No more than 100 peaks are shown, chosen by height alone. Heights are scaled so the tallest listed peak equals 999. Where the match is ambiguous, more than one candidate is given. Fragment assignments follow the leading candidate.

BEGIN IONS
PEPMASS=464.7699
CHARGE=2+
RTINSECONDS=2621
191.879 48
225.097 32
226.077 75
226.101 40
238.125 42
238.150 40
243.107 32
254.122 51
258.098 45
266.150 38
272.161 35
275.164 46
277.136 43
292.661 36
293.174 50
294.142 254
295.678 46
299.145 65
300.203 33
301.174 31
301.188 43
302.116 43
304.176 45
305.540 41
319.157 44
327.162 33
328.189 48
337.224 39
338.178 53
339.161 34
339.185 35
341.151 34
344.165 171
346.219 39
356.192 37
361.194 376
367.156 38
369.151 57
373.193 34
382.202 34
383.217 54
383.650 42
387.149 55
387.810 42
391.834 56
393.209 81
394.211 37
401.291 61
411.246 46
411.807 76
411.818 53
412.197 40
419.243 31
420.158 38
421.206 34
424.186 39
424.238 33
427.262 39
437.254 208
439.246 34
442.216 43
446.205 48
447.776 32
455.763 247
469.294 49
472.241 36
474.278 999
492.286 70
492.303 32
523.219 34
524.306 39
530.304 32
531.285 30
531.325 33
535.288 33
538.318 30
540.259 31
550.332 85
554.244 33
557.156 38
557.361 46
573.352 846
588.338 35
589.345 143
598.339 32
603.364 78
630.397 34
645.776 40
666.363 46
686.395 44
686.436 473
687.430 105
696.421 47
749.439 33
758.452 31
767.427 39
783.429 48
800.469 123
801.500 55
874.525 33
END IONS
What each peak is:
* 361.194 = y(2)+
* 474.278 = y(3)+
* 573.352 = y(4)+
* 686.436 = y(5)+
* 800.469 = y(6)+
* 243.107 = b(2)+
* 356.192 = b(3)+
* 344.165 = y(2)-NH3+
* 225.097 = b(2)-H2O+
* 226.077 = b(2)-NH3+
* 338.178 = b(3)-H2O+
* 339.161 = b(3)-NH3+
* 437.254 = b(4)-H2O+
* 550.332 = b(5)-H2O+
* 328.189 = a(3)+
* 455.763 = prec-H2O++
Rank 1: QNIVLWR - 0.99
Modified residues: none; Chemical formula: C43H69N13O10; Theoretical neutral mass: 927.5290 Da; Precursor mass error: -4.1 ppm; Explained intensity: 49%; Bond coverage: 5 of 6; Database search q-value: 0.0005; Protein: Vacuole membrane protein 1 (VMP1, Q96GC9); Species: Homo sapiens; Observed mass: 927.525 Da; Residues whose order the peaks leave open: W6-R7

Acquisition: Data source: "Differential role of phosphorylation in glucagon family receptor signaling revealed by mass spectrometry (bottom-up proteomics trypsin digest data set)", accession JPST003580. The sample is from Homo sapiens. Cleavage enzyme: trypsin.